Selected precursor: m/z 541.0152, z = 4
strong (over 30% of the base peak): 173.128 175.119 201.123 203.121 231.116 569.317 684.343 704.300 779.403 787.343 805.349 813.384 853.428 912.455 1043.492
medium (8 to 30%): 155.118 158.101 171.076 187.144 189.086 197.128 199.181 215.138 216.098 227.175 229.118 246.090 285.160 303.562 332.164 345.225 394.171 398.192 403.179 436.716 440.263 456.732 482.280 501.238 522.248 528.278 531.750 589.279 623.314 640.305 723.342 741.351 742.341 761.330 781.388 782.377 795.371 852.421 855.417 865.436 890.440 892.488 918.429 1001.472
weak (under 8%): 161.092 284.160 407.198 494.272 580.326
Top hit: MRP[+15.9949]STDTITVMVEN[+0.9840]SHGLR, weak, 55%; else M[+15.9949]RPSTDTITVMVEN[+0.9840]SHGLR, weak, 45%
Too few site-determining ions to place the modification firmly.
Neutral mass: 2160.032 Da
Marked peaks under the best match:
161.092 internal-ST-CO
171.076 internal-ST-H2O
173.128 internal-TV-CO
175.119 y1+
187.144 internal-TI-CO
189.086 internal-ST
197.128 internal-TI-H2O
201.123 internal-TV
203.121 internal-VM-CO
215.138 internal-TI
229.118 internal-VE
231.116 internal-VM
285.160 y5++
332.164 internal-TVM
345.225 y3+
394.171 b7-H2O++
398.192 y7-H2O++
403.179 b7++
407.198 y7++
456.732 y8++
482.280 y4+
501.238 b9-H2O++
522.248 y9++
569.317 y5+
589.279 b5+
684.343 y6+
704.300 b6+
787.343 b7-H2O+
795.371 y7-H2O+
805.349 b7+
813.384 y7+
890.440 a8+
912.455 y8+
918.429 b8+
1001.472 b9-H2O+
1043.492 y9+

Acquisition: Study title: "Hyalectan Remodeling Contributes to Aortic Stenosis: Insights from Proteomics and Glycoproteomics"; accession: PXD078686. The sample was obtained from Homo sapiens. The sample: material: aortic valve leaflet; extract: 4 M guanidine hydrochloride extract (core matrisome), deglycosylated. Protease for the digest: trypsin. Which instrument and fragmentation? Q Exactive HF and HCD.